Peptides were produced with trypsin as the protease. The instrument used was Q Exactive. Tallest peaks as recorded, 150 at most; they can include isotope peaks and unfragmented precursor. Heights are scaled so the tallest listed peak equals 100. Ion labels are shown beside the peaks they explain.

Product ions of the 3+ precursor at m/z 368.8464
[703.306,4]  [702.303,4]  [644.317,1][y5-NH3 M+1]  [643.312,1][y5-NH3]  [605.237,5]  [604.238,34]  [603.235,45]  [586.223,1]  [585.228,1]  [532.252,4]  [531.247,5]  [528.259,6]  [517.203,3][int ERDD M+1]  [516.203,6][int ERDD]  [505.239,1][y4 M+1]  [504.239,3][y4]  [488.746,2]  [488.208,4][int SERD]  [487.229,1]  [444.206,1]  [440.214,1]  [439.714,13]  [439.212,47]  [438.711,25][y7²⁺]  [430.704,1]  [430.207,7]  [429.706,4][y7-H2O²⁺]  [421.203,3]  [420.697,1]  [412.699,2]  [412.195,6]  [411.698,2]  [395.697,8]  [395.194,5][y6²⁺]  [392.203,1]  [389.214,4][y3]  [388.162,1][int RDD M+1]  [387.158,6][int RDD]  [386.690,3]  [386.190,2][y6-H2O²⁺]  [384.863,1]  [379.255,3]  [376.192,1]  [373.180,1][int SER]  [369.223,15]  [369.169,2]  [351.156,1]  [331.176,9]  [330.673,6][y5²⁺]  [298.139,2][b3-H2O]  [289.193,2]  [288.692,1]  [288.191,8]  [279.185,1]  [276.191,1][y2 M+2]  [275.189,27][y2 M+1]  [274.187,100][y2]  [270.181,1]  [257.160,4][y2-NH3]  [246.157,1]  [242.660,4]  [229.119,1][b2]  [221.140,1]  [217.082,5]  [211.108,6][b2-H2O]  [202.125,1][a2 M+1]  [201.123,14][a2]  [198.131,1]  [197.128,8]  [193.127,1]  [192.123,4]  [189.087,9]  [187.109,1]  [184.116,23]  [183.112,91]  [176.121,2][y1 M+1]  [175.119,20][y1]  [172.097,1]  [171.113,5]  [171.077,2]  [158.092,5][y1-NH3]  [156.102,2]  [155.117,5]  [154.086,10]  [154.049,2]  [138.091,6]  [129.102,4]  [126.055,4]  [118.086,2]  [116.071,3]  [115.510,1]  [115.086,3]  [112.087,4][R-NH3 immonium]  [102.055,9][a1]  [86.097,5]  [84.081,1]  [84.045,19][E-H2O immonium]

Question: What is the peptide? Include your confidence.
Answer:
* EVSERDDVR - 99%

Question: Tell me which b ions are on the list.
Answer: b2.